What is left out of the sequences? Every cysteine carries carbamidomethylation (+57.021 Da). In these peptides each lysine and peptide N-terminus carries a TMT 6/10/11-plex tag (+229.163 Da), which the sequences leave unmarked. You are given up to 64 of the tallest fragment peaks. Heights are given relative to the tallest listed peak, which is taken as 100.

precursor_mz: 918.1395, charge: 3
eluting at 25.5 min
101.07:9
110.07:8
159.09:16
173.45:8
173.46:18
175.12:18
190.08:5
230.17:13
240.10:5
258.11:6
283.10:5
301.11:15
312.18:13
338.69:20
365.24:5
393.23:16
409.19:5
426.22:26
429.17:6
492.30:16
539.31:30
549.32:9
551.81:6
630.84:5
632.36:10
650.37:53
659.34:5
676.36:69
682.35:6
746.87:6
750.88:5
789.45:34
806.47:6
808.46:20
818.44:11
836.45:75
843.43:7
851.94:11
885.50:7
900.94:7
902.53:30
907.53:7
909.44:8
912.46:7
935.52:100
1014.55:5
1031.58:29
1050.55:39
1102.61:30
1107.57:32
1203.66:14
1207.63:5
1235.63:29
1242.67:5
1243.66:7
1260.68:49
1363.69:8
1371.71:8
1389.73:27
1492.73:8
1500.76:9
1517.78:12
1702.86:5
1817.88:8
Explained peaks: y1 +R at 175.12, y2 +H at 312.18, y3 +N at 426.22, y4 +L at 539.31, y5 +H at 676.36, y5^2 at 338.69, y6 +I at 789.45, y7 +L at 902.53, y8 +E at 1031.58, y9 +A at 1102.61, y9^2 at 551.81, y10 +T at 1203.66, y11 +G at 1260.68, y11^2 at 630.84, y12 +E at 1389.73, y13 +Q at 1517.78, y15 +GQ at 1702.86, y15^2 at 851.94, y16 +N(+0.98) at 1817.88, y16^2 at 909.44, b1 +Y at 393.23, b2 +V at 492.30, b3 +G at 549.32, b4 +T at 650.37, b5 +W at 836.45, b6 +V at 935.52, b7 +N(+0.98) at 1050.55, b8 +G at 1107.57, b9 +Q at 1235.63, b10 +Q at 1363.69, b11 +E at 1492.73, y3-17 at 409.19, y5-17 at 659.34, y8-17 at 1014.55, y11-18 at 1242.67, y11-17 at 1243.66, y12-18 at 1371.71, y13-17 at 1500.76, y13-17^2 at 750.88, y15-17^2 at 843.43, y16-17^2 at 900.94, b4-18 at 632.36, b5-18 at 818.44, a1 at 365.24, a5 at 808.46, a6 at 907.53, a9 at 1207.63, prec-17^3 at 912.46, internal-QE-18 at 240.10, internal-QE at 258.11, internal-N(+0.98)GQ at 301.11, internal-N(+0.98)GQQ at 429.17, imm(Q) at 101.07, imm(H) at 110.07, imm(W) at 159.09, tag ion at 230.17
Match: YVGTWVN(+0.98)GQQEGTAELIHLNHR (near certain)
Calculated mass: 2751.3932 Da
Error: +1.3 ppm
Backbone bonds with an ion: 21 of 21
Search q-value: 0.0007
Protein match: Radial spoke head 1 homolog (RSPH1, Q8WYR4)
Residues: 137-158
Neutral mass: 2751.397 Da

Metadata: Taxonomy: Homo sapiens. Protease for the digest: trypsin. Fragment spectra were generated by HCD and measured on Orbitrap Fusion.